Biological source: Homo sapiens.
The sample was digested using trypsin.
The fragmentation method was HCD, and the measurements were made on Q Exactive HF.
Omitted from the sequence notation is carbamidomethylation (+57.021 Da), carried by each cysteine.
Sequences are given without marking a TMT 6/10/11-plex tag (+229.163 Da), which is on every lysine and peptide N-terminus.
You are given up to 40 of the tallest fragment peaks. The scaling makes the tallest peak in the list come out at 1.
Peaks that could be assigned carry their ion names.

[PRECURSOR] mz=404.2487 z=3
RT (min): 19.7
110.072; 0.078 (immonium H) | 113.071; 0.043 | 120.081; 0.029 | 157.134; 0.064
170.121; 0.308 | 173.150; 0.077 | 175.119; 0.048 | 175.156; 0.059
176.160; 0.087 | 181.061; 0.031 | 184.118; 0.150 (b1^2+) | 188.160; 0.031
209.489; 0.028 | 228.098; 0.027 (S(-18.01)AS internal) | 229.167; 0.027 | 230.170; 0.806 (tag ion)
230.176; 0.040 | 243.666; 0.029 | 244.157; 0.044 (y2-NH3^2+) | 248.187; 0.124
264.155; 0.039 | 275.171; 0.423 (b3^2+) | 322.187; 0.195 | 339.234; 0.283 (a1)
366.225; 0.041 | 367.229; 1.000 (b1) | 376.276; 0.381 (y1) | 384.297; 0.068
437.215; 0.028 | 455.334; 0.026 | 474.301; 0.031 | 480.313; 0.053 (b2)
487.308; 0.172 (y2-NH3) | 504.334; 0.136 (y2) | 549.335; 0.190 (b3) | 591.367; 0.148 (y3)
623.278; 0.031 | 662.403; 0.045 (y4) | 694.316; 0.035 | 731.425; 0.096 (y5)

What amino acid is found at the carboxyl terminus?
K, that is, lysine.

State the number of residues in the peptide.
7 residues long.

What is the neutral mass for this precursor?
Neutral mass = 3 × (m/z − 1.00728) = 1209.724 Da.

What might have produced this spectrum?
HLS(-18.01)ASQK
Estimated probability: 90%

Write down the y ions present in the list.
y1, y2, y3, y4 and y5.

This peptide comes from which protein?
Cytochrome c oxidase subunit 4 isoform 1, mitochondrial (COX4I1, P13073), residues 54 to 60.